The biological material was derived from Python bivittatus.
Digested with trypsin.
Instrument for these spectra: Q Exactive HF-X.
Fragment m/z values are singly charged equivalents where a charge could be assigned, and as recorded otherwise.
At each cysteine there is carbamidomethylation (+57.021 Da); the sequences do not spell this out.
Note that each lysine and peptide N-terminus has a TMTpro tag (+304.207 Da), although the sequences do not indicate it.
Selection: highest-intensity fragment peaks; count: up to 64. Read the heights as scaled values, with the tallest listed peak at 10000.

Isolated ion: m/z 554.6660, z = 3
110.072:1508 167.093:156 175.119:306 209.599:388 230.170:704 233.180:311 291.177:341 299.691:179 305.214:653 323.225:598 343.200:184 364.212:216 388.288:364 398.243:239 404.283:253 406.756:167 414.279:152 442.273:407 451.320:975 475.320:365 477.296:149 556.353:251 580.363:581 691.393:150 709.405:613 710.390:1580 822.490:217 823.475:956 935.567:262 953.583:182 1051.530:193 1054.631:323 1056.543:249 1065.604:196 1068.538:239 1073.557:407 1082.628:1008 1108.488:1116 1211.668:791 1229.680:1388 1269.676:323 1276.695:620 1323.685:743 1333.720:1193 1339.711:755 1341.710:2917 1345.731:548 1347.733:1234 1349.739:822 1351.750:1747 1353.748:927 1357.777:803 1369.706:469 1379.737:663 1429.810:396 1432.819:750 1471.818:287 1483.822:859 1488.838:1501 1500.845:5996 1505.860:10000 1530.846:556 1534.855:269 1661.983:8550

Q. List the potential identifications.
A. {"HRELLEEK": "99%"}

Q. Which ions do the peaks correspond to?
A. {"immonium H": 110.072, "b2-NH3^2": 291.177, "b2^2": 299.691, "tag ion": 305.214, "b3^2": 364.212, "a1": 414.279, "b1": 442.273, "y1": 451.320, "b5^2": 477.296, "y2": 580.363, "y3-H2O": 691.393, "y3": 709.405, "b3-NH3": 710.390, "y4": 822.490, "b4-NH3": 823.475, "y5": 935.567, "b5": 953.583, "a6": 1054.631, "b6-NH3": 1065.604, "b6": 1082.628, "b7": 1211.668, "prec": 1661.983}

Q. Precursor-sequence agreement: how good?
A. Since the calculated m/z is 554.6659, the error works out to +0.3 ppm.